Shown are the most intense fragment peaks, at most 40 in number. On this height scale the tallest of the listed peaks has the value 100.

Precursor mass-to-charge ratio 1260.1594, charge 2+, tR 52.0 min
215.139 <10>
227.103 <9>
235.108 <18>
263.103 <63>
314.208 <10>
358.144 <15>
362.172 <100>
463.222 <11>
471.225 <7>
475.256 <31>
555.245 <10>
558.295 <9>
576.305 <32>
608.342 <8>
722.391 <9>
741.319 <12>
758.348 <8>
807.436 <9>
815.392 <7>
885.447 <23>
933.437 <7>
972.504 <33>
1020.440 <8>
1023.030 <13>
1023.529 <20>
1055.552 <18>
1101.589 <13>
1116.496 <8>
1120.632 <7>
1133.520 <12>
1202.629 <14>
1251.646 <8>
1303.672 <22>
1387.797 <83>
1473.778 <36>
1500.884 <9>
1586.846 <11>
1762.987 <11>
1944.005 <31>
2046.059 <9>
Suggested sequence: DFVITPEMIGLTFGIYNGKEFK [very strong]
Modified residues: none
Molecular formula: C119H179N25O33S
Precursor mass error: +8.9 ppm
Bond coverage: 12 of 21
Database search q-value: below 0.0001
Protein match: Small ribosomal subunit protein uS19 (rps19, Q6LX07)
Protein positions: 98-119
Observed mass: 2518.304 Da
Order not fixed by the main ion series: D1-F2, P6-M8, G10-L11, G14-I15, G18-K22
Peak identities:
ion	m/z
b3	362.172
b2	263.103
y13	1473.778
y17 2+	972.504
b5	576.305
y17	1944.005
b4	475.256
y7	885.447
y11	1303.672
y18 2+ M+1	1023.529
y9	1055.552
a2	235.108
int PEM	358.144
y10	1202.629
y18 2+	1023.030
y14	1586.846
int IT	215.139
int VIT	314.208
int PE	227.103
b5-H2O	558.295
y6	722.391
precursor-NH3 2+	1251.646
y5	608.342
b8	933.437

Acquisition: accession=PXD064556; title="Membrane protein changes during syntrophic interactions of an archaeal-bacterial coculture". Organisms in this study: Nitratidesulfovibrio vulgaris str. Hildenborough and Methanococcus maripaludis S2. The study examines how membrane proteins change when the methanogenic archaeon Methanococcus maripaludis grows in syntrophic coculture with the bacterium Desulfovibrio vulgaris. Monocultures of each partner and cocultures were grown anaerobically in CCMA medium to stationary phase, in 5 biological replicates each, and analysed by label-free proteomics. Experimental condition: treatment: monoculture; material: whole cells; medium: CCMA medium, anaerobic, 37 °C; time: stationary phase. The digestion used trypsin. Instrument used: Orbitrap Exploris 480. Fragmentation used: HCD.